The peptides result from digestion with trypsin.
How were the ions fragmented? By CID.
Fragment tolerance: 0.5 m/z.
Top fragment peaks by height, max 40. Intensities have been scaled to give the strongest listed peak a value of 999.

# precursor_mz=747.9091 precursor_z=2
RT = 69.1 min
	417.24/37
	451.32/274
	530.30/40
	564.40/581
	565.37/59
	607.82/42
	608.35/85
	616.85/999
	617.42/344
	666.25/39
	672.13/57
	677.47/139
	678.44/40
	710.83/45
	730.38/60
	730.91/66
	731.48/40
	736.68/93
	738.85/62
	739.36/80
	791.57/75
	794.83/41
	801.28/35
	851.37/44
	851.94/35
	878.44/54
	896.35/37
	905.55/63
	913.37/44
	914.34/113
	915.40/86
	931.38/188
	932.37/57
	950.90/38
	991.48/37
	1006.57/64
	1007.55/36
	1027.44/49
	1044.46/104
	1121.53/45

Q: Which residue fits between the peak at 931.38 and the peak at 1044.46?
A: The gap is 113.08, which matches leucine or isoleucine (L/I), residue mass 113.08.

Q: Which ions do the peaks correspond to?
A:
m/z 451.32: y1
m/z 564.40: y2
m/z 677.47: y3
m/z 791.57: y4
m/z 905.55: y5
m/z 1006.57: y6
m/z 616.85: y8++
m/z 931.38: b8
m/z 1044.46: b9
m/z 801.28: b7-NH3
m/z 913.37: b8-H2O
m/z 914.34: b8-NH3
m/z 1027.44: b9-NH3
m/z 608.35: y8-H2O++ or y8-NH3++
m/z 738.85: prec-H2O++
m/z 565.37: y2 13C
m/z 678.44: y3 13C
m/z 932.37: b8 13C
m/z 1007.55: y6 13C

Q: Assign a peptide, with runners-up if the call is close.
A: DFPETNNILK(tmtpro)
Match confidence: confident, 99%

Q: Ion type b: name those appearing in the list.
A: b8 and b9.

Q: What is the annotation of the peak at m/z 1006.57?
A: It is y6 at m/z 1006.57: the last 6 residues (TNNILK), charge 1+.

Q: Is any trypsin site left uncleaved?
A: The peptide contains none.

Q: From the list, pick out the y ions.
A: y1, y2, y3, y4, y5, y6 and y8.